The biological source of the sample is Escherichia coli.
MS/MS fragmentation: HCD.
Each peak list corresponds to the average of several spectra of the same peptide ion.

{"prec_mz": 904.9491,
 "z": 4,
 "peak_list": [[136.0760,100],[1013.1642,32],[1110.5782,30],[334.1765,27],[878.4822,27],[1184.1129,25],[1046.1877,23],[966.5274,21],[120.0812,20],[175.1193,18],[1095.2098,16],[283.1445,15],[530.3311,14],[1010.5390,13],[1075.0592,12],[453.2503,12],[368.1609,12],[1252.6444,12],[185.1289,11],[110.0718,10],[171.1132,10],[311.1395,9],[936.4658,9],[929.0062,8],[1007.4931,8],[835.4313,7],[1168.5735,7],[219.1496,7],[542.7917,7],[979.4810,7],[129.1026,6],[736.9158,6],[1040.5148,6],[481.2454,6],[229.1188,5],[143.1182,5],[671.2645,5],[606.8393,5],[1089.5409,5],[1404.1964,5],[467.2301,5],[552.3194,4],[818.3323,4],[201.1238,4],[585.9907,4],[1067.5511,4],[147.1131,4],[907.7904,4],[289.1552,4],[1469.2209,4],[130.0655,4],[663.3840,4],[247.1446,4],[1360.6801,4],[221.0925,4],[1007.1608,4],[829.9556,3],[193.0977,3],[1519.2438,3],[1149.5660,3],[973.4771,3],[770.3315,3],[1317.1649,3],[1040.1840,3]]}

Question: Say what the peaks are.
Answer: 175.1193 -> y1 +R; 530.3311 -> y4 +LIE; 542.7917 -> y9 2+; 606.8393 -> y10 2+ +K; 663.3840 -> y11 2+ +I; 736.9158 -> y12 2+ +F; 829.9556 -> y13 2+ +W; 878.4822 -> y14 2+ +P; 585.9907 -> y14 3+; 929.0062 -> y15 2+ +T; 1010.5390 -> y16 2+ +Y; 1075.0592 -> y17 2+ +E; 1110.5782 -> y18 2+ +A; 1184.1129 -> y19 2+ +F; 1252.6444 -> y20 2+ +H; 835.4313 -> y20 3+; 1317.1649 -> y21 2+ +E; 1360.6801 -> y22 2+ +S; 1404.1964 -> y23 2+ +S; 936.4658 -> y23 3+; 979.4810 -> y24 3+ +E; 1519.2438 -> y25 2+ +T; 1013.1642 -> y25 3+; 1046.1877 -> y26 3+ +V; 1095.2098 -> y27 3+ +F; 1149.5660 -> y28 3+ +Y; 1168.5735 -> y29 3+ +G; 171.1132 -> b2 +LG; 334.1765 -> b3 +Y; 481.2454 -> b4 +F; 143.1182 -> a2; 453.2503 -> a4; 193.0977 -> int(GY-CO); 201.1238 -> int(VT); 219.1496 -> int(FV-CO); 221.0925 -> int(GY); 229.1188 -> int(DL); 247.1446 -> int(FV); 283.1445 -> int(YF-CO); 311.1395 -> int(YF); 368.1609 -> int(GYF); 467.2301 -> int(GYFV); 110.0718 -> Imm-H; 120.0812 -> Imm-F; 136.0760 -> Imm-Y

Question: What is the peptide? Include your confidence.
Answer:
#1 LGYFVTESSEHFAEYTPWFIKPGREDLIER: almost certain, 99%